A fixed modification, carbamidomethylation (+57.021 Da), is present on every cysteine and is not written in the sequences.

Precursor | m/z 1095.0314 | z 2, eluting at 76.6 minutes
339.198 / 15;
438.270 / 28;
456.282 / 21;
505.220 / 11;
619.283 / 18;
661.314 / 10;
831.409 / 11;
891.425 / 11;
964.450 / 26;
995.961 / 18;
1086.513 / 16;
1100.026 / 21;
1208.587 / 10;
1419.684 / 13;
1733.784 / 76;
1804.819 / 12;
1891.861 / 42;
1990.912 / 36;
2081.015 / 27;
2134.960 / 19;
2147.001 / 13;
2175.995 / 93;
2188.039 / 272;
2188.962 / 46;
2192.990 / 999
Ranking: {"VVVSAPSPDAPMFVMGVNEDK": "90%"}
Modifications: none
Formula: C96H153N23O31S2
Calculated monoisotopic mass: 2188.0544 Da
Explained intensity: 15%
Bonds covered: 7 of 20
Neutral mass: 2188.048 Da
Peak labels:
1733.78,y16
1891.86,y18
1990.91,y19
438.27,b5-18
456.28,b5
995.96,y19^2
1086.51,precursor-17^2
1804.82,y17
891.43,y8
505.22,y4
661.31,y6

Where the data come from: Enzyme used for proteolysis: trypsin. The peptides were measured on timsTOF Pro.